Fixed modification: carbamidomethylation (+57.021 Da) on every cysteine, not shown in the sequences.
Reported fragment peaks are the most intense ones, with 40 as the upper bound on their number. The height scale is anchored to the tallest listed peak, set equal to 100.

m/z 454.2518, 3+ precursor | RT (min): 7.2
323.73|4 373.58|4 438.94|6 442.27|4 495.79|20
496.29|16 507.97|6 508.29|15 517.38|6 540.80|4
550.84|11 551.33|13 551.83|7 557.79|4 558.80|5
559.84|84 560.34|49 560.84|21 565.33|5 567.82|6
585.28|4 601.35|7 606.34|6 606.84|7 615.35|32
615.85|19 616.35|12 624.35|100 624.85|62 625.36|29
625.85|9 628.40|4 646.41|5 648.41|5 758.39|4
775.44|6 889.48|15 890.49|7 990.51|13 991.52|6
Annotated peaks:
517.38  y4
646.41  y5
323.73  y5++
775.44  y6
889.48  y7
990.51  y8
495.79  y8++
559.84  y9++
624.35  y10++
615.35  b10++
628.40  y5-H2O
758.39  y6-NH3
550.84  y9-H2O++
890.49  y7 isotope
991.52  y8 isotope
Sequence: IEKTNEERKTL (0.99)
PTMs: none | Chemical formula: C57H101N17O21 | Precursor mass error: -1.6 ppm | Share of listed intensity explained: 50% | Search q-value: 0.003 | Protein match: Clusterin (CLU, P10909) | Residues: 60-70 | Taxon: Homo sapiens

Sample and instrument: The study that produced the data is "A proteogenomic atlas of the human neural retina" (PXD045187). The specimen is from Homo sapiens. Sample details: material: neural retina; clinical group: healthy (no visual impairment). Digestion: chymotrypsin. Note that the instrument was timsTOF Pro 2. Low-resolution MS/MS; allow 0.5 m/z on fragment masses.